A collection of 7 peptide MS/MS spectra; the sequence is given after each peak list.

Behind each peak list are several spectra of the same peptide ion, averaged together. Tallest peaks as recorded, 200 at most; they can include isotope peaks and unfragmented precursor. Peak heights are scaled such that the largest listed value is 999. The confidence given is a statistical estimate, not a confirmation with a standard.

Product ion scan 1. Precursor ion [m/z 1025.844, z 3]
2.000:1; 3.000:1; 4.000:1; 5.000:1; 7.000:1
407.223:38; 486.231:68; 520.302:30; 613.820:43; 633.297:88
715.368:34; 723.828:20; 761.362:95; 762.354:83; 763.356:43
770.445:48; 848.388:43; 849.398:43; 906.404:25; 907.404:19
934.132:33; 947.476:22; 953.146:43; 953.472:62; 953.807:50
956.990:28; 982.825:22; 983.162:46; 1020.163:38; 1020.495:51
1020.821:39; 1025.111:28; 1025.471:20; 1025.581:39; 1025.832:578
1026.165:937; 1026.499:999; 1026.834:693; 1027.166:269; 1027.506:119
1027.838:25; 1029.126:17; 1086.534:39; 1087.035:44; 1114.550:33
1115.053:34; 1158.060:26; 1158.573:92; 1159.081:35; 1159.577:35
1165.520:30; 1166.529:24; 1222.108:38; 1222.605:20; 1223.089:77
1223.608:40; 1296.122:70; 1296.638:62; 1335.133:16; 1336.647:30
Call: MSGPIFQSGPYPTTTSVVEYYHLLPYK - very likely, 90%
Fragment matches: 407.223 -> y3; 486.231 -> b5; 520.302 -> y4; 633.297 -> b6; 761.362 -> b7; 762.354 -> b7 isotope; 763.356 -> b7 2nd isotope; 770.445 -> y6; 848.388 -> b8; 849.398 -> b8 isotope; 934.132 -> y24+++; 947.476 -> y16-NH3++; 953.146 -> y25+++; 953.472 -> y25+++ isotope; 953.807 -> y25+++ 2nd isotope; 1020.163 -> p-NH3+++; 1020.495 -> p-NH3+++ isotope; 1020.821 -> p-NH3+++ 2nd isotope; 1025.832 -> p+++; 1026.165 -> p+++ isotope; 1026.499 -> p+++ 2nd isotope; 1026.834 -> p+++ 3rd isotope; 1114.550 -> y19++; 1115.053 -> y19++ isotope; 1158.060 -> y20++; 1165.520 -> b11; 1166.529 -> b11 isotope; 1222.108 -> y21++; 1222.605 -> y21++ isotope; 1335.133 -> b24++

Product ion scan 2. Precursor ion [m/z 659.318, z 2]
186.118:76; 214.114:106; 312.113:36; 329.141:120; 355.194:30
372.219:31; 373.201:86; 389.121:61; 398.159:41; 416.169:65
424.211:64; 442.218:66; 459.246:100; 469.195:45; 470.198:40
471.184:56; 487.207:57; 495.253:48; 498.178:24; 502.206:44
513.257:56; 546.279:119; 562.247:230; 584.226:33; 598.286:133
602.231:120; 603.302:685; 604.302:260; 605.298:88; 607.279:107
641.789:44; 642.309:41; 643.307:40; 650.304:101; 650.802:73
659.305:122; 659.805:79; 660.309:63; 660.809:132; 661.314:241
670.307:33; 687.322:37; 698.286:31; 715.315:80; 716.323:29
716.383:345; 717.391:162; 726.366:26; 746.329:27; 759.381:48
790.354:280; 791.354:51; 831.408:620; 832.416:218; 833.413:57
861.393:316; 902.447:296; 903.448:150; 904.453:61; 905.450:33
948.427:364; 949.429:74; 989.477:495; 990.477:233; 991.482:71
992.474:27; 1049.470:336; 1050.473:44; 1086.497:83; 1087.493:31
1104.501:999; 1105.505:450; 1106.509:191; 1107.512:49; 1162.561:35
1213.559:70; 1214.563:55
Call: NVDSADLGSSAGPK - near certain, 99%
Fragment matches: 186.118 -> a2; 214.114 -> b2; 312.113 -> b3-NH3; 329.141 -> b3; 355.194 -> y4-NH3; 372.219 -> y4; 389.121 -> internal DSAD; 398.159 -> b4-H2O; 416.169 -> b4; 442.218 -> y5-NH3; 459.246 -> y5; 469.195 -> b5-H2O; 487.207 -> b5; 546.279 -> y6; 584.226 -> b6-H2O; 602.231 -> b6; 603.302 -> y7; 604.302 -> y7 isotope; 605.298 -> y7 2nd isotope; 650.304 -> p-H2O++; 650.802 -> p-H2O++ isotope; 659.305 -> p++; 659.805 -> p++ isotope; 660.309 -> p++ 2nd isotope; 687.322 -> a7; 698.286 -> b7-NH3; 715.315 -> b7; 716.323 -> b7 isotope; 716.383 -> y8; 717.391 -> y8 isotope; 831.408 -> y9; 832.416 -> y9 isotope; 833.413 -> y9 2nd isotope; 902.447 -> y10; 903.448 -> y10 isotope; 904.453 -> y10 2nd isotope; 905.450 -> y10 3rd isotope; 989.477 -> y11; 990.477 -> y11 isotope; 991.482 -> y11 2nd isotope; 992.474 -> y11 3rd isotope; 1086.497 -> y12-H2O; 1087.493 -> y12-H2O isotope; 1104.501 -> y12; 1105.505 -> y12 isotope; 1106.509 -> y12 2nd isotope; 1107.512 -> y12 3rd isotope

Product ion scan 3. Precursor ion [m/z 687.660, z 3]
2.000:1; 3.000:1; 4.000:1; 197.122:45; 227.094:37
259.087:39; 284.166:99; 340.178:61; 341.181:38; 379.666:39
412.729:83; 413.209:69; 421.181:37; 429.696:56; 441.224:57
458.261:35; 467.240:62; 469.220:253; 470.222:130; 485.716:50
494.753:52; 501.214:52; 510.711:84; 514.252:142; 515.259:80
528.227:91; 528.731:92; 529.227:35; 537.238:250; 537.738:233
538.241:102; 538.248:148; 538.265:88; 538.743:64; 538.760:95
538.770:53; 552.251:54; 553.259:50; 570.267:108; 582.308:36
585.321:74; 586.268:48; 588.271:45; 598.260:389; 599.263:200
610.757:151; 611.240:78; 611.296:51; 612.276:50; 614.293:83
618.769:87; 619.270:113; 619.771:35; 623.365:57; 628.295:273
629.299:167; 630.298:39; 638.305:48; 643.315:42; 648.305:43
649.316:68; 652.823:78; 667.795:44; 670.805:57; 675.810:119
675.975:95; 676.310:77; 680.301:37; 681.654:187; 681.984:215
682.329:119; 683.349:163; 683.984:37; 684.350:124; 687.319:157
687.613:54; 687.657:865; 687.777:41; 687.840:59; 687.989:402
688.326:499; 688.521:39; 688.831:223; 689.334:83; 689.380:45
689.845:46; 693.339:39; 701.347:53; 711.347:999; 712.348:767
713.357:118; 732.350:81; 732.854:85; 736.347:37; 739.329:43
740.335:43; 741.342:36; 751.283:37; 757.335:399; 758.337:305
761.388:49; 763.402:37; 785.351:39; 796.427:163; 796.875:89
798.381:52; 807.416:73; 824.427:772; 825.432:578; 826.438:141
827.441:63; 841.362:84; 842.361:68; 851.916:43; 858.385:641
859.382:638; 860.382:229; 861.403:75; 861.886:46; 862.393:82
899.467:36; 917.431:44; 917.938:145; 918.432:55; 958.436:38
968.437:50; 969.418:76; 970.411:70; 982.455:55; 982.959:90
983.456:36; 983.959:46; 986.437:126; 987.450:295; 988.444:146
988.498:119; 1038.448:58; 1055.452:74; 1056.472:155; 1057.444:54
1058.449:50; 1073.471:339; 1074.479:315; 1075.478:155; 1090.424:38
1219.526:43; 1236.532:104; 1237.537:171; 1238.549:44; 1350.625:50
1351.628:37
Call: PEIEELLYSQ[+0.9840]TENTEHK - near certain, 99%
Fragment matches: 227.094 -> b2; 259.087 -> internal EE; 284.166 -> y2; 340.178 -> b3; 413.209 -> y3; 421.181 -> y7-NH3++; 429.696 -> y7++; 441.224 -> a4; 469.220 -> b4; 470.222 -> b4 isotope; 485.716 -> y8-NH3++; 501.214 -> internal EIEE; 514.252 -> y4; 515.259 -> y4 isotope; 528.731 -> y9-H2O++; 529.227 -> y9-H2O++ isotope; 570.267 -> a5; 598.260 -> b5; 599.263 -> b5 isotope; 610.757 -> y10-NH3++; 611.296 -> y5-NH3; 619.270 -> y10++; 619.771 -> y10++ isotope; 628.295 -> y5; 629.299 -> y5 isotope; 630.298 -> y5 2nd isotope; 675.810 -> y11++; 676.310 -> y11++ isotope; 681.654 -> p-H2O+++; 681.984 -> p-H2O+++ isotope; 682.329 -> p-H2O+++ 2nd isotope; 683.349 -> a6; 684.350 -> a6 isotope; 687.657 -> p+++; 687.989 -> p+++ isotope; 688.326 -> p+++ 2nd isotope; 693.339 -> b6-H2O; 711.347 -> b6; 712.348 -> b6 isotope; 713.357 -> b6 2nd isotope; 732.350 -> y12++; 732.854 -> y12++ isotope; 739.329 -> y6-H2O; 740.335 -> y6-NH3; 741.342 -> y6-NH3 isotope; 757.335 -> y6; 758.337 -> y6 isotope; 796.427 -> a7; 796.875 -> y13++; 824.427 -> b7; 825.432 -> b7 isotope; 826.438 -> b7 2nd isotope; 827.441 -> b7 3rd isotope; 841.362 -> y7-NH3; 842.361 -> y7-NH3 isotope; 858.385 -> y7; 859.382 -> y7 isotope; 860.382 -> y7 2nd isotope; 861.403 -> y14++; 917.938 -> y15++; 918.432 -> y15++ isotope; 969.418 -> y8-H2O; 970.411 -> y8-H2O isotope; 982.455 -> y16++; 982.959 -> y16++ isotope; 983.456 -> y16++ 2nd isotope; 983.959 -> y16++ 3rd isotope; 987.450 -> y8; 988.444 -> y8 isotope; 1056.472 -> y9-H2O; 1057.444 -> y9-NH3; 1058.449 -> y9-NH3 isotope; 1219.526 -> y10-H2O; 1237.537 -> y10; 1238.549 -> y10 isotope; 1350.625 -> y11; 1351.628 -> y11 isotope

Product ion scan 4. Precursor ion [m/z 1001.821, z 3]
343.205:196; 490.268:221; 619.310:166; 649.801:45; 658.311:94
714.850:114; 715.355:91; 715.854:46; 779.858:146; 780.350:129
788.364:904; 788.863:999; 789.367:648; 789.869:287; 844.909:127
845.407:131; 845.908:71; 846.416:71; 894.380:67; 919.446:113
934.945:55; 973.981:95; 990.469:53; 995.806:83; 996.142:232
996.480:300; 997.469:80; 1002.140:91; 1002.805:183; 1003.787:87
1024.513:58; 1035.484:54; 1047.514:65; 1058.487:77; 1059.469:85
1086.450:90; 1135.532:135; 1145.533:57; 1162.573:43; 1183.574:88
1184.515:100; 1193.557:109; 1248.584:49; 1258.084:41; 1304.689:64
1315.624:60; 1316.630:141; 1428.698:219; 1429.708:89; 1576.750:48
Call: LSFGSFGSGAFSGLLPQNTTDSNVEFPAR - very likely, 90%
Fragment matches: 343.205 -> y3; 490.268 -> y4; 619.310 -> y5; 779.858 -> y14-NH3++; 780.350 -> y14-NH3++ isotope; 788.364 -> y14++; 788.863 -> y14++ isotope; 789.367 -> y14++ 2nd isotope; 789.869 -> y14++ 3rd isotope; 844.909 -> y15++; 845.407 -> y15++ isotope; 845.908 -> y15++ 2nd isotope; 846.416 -> y15++ 3rd isotope; 919.446 -> y8; 995.806 -> p-H2O+++; 996.142 -> p-NH3+++; 996.480 -> p-NH3+++ isotope; 1058.487 -> b11; 1135.532 -> y10; 1145.533 -> b12; 1184.515 -> b13-H2O; 1315.624 -> b14; 1428.698 -> b15; 1429.708 -> b15 isotope

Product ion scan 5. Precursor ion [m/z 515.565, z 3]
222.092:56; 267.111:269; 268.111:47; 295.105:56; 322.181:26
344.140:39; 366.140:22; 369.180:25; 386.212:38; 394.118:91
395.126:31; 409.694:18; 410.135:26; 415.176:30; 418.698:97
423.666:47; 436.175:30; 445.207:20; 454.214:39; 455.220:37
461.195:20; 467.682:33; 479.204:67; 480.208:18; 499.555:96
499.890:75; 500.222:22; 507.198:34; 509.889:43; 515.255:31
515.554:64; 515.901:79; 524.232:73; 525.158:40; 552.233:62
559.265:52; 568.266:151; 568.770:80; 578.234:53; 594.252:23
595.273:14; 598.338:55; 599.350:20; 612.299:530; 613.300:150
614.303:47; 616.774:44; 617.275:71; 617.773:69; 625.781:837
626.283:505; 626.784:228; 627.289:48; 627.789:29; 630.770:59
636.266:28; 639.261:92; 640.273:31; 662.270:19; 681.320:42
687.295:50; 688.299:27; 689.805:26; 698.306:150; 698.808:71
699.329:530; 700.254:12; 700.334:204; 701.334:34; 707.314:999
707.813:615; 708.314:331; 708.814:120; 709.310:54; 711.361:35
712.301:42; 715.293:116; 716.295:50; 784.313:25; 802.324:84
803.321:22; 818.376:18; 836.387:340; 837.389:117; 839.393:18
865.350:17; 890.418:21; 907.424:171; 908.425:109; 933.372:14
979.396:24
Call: MYDDIAHSPENPR - near certain, 99%
Fragment matches: 267.111 -> a2; 268.111 -> a2 isotope; 295.105 -> b2; 322.181 -> internal IAH; 344.140 -> internal DDI; 369.180 -> y3-NH3; 386.212 -> y3; 394.118 -> internal YDD; 395.126 -> internal YDD isotope; 409.694 -> y7-H2O++; 410.135 -> b3; 415.176 -> internal DDIA; 418.698 -> y7++; 423.666 -> b7++; 445.207 -> y8-H2O++; 454.214 -> y8++; 507.198 -> internal YDDI; 509.889 -> p-NH3+++; 515.554 -> p+++; 525.158 -> b4; 559.265 -> y10-H2O++; 568.266 -> y10++; 568.770 -> y10++ isotope; 595.273 -> y5-NH3; 612.299 -> y5; 613.300 -> y5 isotope; 614.303 -> y5 2nd isotope; 616.774 -> y11-H2O++; 617.275 -> y11-NH3++; 617.773 -> y11-NH3++ isotope; 625.781 -> y11++; 626.283 -> y11++ isotope; 626.784 -> y11++ 2nd isotope; 627.289 -> y11++ 3rd isotope; 681.320 -> y6-H2O; 698.306 -> y12-H2O++; 698.808 -> y12-H2O++ isotope; 699.329 -> y6; 700.334 -> y6 isotope; 701.334 -> y6 2nd isotope; 707.314 -> y12++; 707.813 -> y12++ isotope; 708.314 -> y12++ 2nd isotope; 708.814 -> y12++ 3rd isotope; 818.376 -> y7-H2O; 836.387 -> y7; 837.389 -> y7 isotope; 907.424 -> y8; 908.425 -> y8 isotope; 933.372 -> b8

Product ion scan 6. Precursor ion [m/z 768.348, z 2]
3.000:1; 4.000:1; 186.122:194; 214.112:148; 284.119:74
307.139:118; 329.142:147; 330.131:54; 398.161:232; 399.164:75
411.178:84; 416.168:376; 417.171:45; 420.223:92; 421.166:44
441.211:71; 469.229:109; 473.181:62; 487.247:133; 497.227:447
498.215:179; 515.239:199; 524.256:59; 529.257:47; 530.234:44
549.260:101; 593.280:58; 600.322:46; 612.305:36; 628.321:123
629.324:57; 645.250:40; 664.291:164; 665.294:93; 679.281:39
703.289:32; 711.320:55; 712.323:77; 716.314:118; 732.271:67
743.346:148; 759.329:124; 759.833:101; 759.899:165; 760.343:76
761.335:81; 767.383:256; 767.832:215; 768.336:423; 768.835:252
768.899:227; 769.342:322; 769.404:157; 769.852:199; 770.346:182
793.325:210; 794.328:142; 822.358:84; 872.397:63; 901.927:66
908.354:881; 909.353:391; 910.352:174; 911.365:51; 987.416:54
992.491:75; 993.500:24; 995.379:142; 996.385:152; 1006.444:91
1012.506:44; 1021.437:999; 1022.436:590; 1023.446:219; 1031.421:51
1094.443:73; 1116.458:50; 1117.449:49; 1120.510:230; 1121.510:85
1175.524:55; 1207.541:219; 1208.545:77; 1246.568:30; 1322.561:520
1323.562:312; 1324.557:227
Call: NVDSVLDEDELC[+57.0215]K - near certain, 99%
Fragment matches: 186.122 -> a2; 214.112 -> b2; 307.139 -> y2; 329.142 -> b3; 398.161 -> b4-H2O; 399.164 -> b4-H2O isotope; 416.168 -> b4; 417.171 -> b4 isotope; 420.223 -> y3; 473.181 -> internal LDED; 487.247 -> a5; 497.227 -> b5-H2O; 498.215 -> b5-NH3; 515.239 -> b5; 549.260 -> y4; 600.322 -> a6; 628.321 -> b6; 629.324 -> b6 isotope; 664.291 -> y5; 665.294 -> y5 isotope; 711.320 -> y12++; 743.346 -> b7; 759.329 -> p-H2O++; 759.833 -> p-H2O++ isotope; 760.343 -> p-H2O++ 2nd isotope; 768.336 -> p++; 768.835 -> p++ isotope; 769.342 -> p++ 2nd isotope; 769.852 -> p++ 3rd isotope; 793.325 -> y6; 794.328 -> y6 isotope; 872.397 -> b8; 908.354 -> y7; 909.353 -> y7 isotope; 910.352 -> y7 2nd isotope; 911.365 -> y7 3rd isotope; 987.416 -> b9; 1021.437 -> y8; 1022.436 -> y8 isotope; 1023.446 -> y8 2nd isotope; 1116.458 -> b10; 1117.449 -> b10 isotope; 1120.510 -> y9; 1121.510 -> y9 isotope; 1207.541 -> y10; 1208.545 -> y10 isotope; 1322.561 -> y11; 1323.562 -> y11 isotope; 1324.557 -> y11 2nd isotope

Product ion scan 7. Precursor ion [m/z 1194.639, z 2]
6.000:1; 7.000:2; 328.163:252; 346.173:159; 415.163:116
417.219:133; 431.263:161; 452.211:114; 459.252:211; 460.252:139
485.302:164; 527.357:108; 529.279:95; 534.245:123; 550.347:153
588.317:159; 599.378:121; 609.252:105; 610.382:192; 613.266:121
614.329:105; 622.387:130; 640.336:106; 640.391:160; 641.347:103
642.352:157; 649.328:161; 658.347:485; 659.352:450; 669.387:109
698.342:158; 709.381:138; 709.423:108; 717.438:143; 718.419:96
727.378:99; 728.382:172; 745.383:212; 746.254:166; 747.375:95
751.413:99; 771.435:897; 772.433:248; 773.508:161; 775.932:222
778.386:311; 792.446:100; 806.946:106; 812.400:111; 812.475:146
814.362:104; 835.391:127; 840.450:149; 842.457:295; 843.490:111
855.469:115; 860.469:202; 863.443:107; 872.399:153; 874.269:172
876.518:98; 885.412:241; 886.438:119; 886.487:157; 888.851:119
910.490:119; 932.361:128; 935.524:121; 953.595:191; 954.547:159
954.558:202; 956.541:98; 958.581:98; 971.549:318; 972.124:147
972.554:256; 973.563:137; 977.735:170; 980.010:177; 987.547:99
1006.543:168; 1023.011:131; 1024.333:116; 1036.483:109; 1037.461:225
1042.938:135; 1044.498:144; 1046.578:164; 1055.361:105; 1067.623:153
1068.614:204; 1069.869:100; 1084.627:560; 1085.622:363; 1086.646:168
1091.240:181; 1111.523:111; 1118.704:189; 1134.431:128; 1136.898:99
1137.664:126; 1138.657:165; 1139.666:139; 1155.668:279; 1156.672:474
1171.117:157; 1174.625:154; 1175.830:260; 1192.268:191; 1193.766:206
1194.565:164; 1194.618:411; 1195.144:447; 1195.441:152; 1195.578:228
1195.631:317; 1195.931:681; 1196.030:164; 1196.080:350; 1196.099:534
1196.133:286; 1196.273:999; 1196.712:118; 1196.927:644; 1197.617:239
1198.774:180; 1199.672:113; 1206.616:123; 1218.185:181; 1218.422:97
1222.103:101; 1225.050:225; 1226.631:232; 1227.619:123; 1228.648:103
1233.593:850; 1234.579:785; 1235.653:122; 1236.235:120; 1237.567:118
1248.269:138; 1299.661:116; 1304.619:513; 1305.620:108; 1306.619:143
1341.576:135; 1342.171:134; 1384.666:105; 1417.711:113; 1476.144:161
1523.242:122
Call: MTILQAISLLAPVMGAEITC[+57.0215]QK - very likely, 90%
Fragment matches: 328.163 -> b3-H2O; 346.173 -> b3; 431.263 -> a4; 459.252 -> b4; 460.252 -> b4 isotope; 640.336 -> b6-H2O; 649.328 -> y5; 658.347 -> b6; 771.435 -> b7; 772.433 -> b7 isotope; 778.386 -> y6; 840.450 -> b8-H2O; 954.547 -> b9-NH3; 971.549 -> b9; 972.554 -> b9 isotope; 973.563 -> b9 2nd isotope; 1037.461 -> y9; 1067.623 -> b10-NH3; 1068.614 -> b10-NH3 isotope; 1084.627 -> b10; 1085.622 -> b10 isotope; 1137.664 -> b11-H2O; 1138.657 -> b11-NH3; 1139.666 -> b11-NH3 isotope; 1155.668 -> b11; 1194.618 -> p++; 1233.593 -> y11; 1234.579 -> y11 isotope; 1235.653 -> b12-NH3; 1304.619 -> y12; 1305.620 -> y12 isotope; 1306.619 -> y12 2nd isotope; 1417.711 -> y13

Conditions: The sample originates from Zea mays. The technique used to fragment the peptides was CID.